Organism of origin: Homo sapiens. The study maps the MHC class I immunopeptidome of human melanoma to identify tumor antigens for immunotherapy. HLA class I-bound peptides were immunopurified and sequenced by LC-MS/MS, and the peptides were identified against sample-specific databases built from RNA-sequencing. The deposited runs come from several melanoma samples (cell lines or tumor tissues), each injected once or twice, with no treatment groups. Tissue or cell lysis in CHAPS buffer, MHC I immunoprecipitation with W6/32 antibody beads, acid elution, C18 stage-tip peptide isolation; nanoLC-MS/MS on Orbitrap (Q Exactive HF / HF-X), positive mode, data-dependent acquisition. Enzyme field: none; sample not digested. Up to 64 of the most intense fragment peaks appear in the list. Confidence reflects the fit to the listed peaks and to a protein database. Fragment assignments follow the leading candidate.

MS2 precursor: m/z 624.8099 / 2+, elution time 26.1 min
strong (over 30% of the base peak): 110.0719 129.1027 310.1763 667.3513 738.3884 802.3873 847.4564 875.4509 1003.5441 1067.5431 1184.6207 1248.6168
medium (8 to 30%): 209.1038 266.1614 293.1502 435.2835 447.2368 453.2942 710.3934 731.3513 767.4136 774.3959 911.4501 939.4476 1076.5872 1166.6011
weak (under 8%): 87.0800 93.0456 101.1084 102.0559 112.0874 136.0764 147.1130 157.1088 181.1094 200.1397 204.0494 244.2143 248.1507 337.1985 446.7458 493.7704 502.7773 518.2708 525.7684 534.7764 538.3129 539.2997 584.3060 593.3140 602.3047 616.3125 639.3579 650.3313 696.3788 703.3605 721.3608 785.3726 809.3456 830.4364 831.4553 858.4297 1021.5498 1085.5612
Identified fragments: imm K 101.1084 | imm E 102.0559 | imm H 110.0719 | imm R-NH3 112.0874 | imm Y 136.0764 | y2-NH3 293.1502 | y2 310.1763 | int. AHK 337.1985 | y3 447.2368 | y4 518.2708 | b5-CH4SO 538.3129 | b5 602.3047 | b6-CH4SO 667.3513 | a6 703.3605 | b6 731.3513 | b7-CH4SO 738.3884 | a7 774.3959 | b7 802.3873 | b8-CH4SO 875.4509 | a8 911.4501 | b8 939.4476 | b9-CH4SO 1003.5441 | b9 1067.5431 | parent 1248.6168
Likeliest peptide: RM(+15.99)QGLEAHKY
Assignment confidence: 90%
Modifications: oxidation on M2 | Molecular formula: C53H85N17O16S | Monoisotopic mass: 1247.6081 Da | Precursor mass error: -2.3 ppm | Source protein: Tricarboxylate transport protein, mitochondrial (SLC25A1, P53007) | Residues whose order the peaks leave open: R1-L5